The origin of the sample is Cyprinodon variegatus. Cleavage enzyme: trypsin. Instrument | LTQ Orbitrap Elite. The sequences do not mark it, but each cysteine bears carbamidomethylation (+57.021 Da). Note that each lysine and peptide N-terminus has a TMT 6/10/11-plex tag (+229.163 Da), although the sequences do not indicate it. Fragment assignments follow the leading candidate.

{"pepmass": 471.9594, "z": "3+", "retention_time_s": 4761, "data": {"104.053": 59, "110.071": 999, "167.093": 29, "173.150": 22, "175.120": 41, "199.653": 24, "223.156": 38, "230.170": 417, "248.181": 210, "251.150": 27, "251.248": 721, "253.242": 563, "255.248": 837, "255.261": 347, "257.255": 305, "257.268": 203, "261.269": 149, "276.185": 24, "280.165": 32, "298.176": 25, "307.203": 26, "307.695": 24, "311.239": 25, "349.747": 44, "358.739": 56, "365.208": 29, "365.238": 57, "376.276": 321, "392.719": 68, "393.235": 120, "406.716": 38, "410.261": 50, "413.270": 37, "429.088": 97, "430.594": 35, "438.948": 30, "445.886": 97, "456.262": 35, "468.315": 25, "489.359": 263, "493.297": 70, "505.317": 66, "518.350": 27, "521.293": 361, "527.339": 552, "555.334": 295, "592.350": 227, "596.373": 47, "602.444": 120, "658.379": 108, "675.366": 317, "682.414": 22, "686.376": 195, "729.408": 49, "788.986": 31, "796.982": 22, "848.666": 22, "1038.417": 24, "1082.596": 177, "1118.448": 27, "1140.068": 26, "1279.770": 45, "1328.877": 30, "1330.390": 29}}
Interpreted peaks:
  376.28 y1 +K
  489.36 y2 +L
  602.44 y3 +L
  393.24 b1 +Y
  521.29 b2 +Q
  675.37 b4 +PG
  406.72 b5 2+ +H
  365.24 a1
  493.30 a2
  110.07 imm. H
  230.17 tag ion
Proposed sequence: YQPGHLLK
Confidence: high
PTMs: only the fixed ones
Molecular formula: C61[13C]8H110N14[15N]2O15
Calculated monoisotopic mass: 1412.8546 Da
Precursor error: +1.3 ppm
Explained intensity: 33%
Bond coverage: 6 of 7
Precursor neutral mass: 1412.856 Da
Residues the ladder does not order: P3-G4